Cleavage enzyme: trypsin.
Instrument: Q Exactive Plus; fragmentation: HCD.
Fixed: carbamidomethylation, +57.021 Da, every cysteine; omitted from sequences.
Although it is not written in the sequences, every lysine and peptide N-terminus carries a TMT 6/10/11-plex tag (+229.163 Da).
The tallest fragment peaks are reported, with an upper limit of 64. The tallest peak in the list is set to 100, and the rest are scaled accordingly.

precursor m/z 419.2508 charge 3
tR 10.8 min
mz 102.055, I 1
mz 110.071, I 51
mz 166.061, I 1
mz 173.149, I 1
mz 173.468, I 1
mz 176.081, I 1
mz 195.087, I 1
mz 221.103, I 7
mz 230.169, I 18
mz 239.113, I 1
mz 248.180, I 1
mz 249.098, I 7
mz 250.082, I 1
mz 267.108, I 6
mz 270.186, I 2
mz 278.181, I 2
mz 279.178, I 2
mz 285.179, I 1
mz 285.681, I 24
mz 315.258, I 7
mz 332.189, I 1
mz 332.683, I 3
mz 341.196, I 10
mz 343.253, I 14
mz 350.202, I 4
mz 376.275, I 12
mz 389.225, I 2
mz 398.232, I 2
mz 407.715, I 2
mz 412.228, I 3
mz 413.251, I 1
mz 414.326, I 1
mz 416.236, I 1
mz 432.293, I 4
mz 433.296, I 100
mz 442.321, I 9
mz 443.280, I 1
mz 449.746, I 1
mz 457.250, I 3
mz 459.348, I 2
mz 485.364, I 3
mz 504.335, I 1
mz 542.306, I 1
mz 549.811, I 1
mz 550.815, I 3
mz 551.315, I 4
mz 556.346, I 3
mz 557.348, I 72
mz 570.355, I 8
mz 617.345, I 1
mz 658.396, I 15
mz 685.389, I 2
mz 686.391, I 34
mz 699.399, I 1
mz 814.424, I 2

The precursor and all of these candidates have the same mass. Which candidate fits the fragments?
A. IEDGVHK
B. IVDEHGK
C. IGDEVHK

B, sequence IVDEHGK. Matched fragment ions of the b and y series: 3 for A, 14 for B and 3 for C.

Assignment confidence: confident
Peaks accounted for: 102.055 E immonium | 110.071 H immonium | 195.087 internal-HG | 230.169 intact tag | 239.113 internal-EH-CO | 249.098 internal-EH-H2O | 267.108 internal-EH | 285.681 y3^2 | 315.258 a1 | 341.196 y4-H2O^2 | 343.253 b1 | 350.202 y4^2 | 376.275 y1 | 407.715 y5^2 | 412.228 b5^2 | 413.251 prec-H2O^3 | 414.326 a2 | 433.296 y2 | 442.321 b2 | 457.250 y6^2 | 557.348 b3 | 570.355 y3 | 658.396 a4 | 686.391 b4 | 699.399 y4 | 814.424 y5